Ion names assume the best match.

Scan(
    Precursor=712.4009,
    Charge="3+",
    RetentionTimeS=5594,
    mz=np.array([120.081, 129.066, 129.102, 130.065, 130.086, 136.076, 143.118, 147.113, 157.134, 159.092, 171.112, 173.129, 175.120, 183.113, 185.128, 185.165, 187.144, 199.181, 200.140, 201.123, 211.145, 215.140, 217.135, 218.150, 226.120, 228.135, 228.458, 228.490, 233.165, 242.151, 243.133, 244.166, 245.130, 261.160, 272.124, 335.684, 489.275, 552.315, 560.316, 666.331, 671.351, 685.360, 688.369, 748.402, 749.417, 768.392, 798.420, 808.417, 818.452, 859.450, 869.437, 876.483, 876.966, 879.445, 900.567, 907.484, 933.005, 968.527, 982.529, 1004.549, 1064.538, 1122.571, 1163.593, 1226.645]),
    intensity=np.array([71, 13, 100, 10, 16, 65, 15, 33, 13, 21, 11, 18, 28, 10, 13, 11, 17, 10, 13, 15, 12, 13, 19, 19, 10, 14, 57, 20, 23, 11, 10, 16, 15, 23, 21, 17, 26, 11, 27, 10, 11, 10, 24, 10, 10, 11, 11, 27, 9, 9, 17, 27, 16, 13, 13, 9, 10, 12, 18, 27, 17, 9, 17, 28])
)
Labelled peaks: 147.113 y1 | 218.150 y2 | 748.402 y7 | 1004.549 y9 | 876.483 y16^2 | 933.005 y17^2 | 968.527 y18^2 | 200.140 b2 | 129.102 y1-H2O | 130.086 y1-NH3 | 201.123 y2-NH3 | 859.450 y8-NH3 | 183.113 b2-NH3 | 120.081 immonium F
Rank 1: KAALSALESFLKQVSNMVAK
Confidence in the match: good
Lower-ranked matches: none
Formula: C95H163N25O28S
Precursor error: -0.5 ppm
Intensity explained: 30%
Protein match: DNA-dependent protein kinase catalytic subunit (PRKDC, P78527)
Residues: 310-329
Species: Homo sapiens
Precursor neutral mass: 2134.181 Da
Residues whose order the peaks leave open: K1-A2, S5-L11, K12-Q13, V14-V18

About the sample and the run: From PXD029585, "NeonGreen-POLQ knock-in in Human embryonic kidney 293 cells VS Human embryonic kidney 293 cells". The sample was obtained from Homo sapiens. Nuclear extracts (5 mg) immunoprecipitated with mNeonGreen-Trap magnetic agarose beads, on-bead trypsin/LysC digestion, C18 StageTip desalting; label-free nanoLC-MS/MS on Orbitrap Exploris 480. Recorded for this sample: strain: HEK-293T; material: nuclear extract; extract: mNeonGreen-Trap immunoprecipitation. The digest was prepared with trypsin. Recorded with HCD fragmentation (instrument: Orbitrap Exploris 480).